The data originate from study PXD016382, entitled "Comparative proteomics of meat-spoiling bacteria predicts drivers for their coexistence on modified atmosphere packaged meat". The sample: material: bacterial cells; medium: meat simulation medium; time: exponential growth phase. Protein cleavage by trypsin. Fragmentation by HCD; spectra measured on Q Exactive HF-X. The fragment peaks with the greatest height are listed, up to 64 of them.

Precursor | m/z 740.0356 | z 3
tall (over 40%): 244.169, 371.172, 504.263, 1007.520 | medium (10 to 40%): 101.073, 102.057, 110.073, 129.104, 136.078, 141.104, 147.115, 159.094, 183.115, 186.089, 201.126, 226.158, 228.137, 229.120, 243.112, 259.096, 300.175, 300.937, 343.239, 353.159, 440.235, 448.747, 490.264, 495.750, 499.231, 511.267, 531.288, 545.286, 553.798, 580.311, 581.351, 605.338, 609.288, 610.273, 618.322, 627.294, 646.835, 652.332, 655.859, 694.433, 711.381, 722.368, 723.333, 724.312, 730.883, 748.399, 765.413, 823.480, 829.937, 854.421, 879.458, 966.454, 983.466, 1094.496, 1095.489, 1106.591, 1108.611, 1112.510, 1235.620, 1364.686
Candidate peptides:
1) LWTHNLNQVEEINQQHTN - 99%
Mods: none
Molecular formula: C95H144N30O32
Theoretical neutral mass: 2217.0563 Da
From protein: Glycerol-3-phosphate dehydrogenase [NAD(P)+] (gpsA, A0ABM9V2T0)
Location: 29-46
Precursor neutral mass: 2217.085 Da
Order not shown by the fragments: L1-W2, T3-N5, I12-N13, H16-N18
Peaks accounted for: {"101.073": "imm Q", "102.057": "imm E", "110.073": "imm H", "159.094": "imm W", "186.089": "y3 2+", "201.126": "internal VE-CO", "228.137": "internal NL", "229.120": "internal VE", "243.112": "internal NQ", "259.096": "internal EE", "300.175": "b2", "353.159": "y3-H2O", "371.172": "y3", "440.235": "b7 2+", "495.750": "b8-NH3 2+", "499.231": "y4", "504.263": "b8 2+", "545.286": "b9-NH3 2+", "553.798": "b9 2+", "609.288": "y5-H2O", "610.273": "y5-NH3", "618.322": "b10 2+", "627.294": "y5", "652.332": "b5", "723.333": "y6-H2O", "724.312": "y6-NH3", "765.413": "b6", "854.421": "y7", "879.458": "b7", "983.466": "y8", "1007.520": "b8", "1094.496": "y9-H2O", "1095.489": "y9-NH3", "1106.591": "b9", "1112.510": "y9", "1235.620": "b10", "1364.686": "b11"}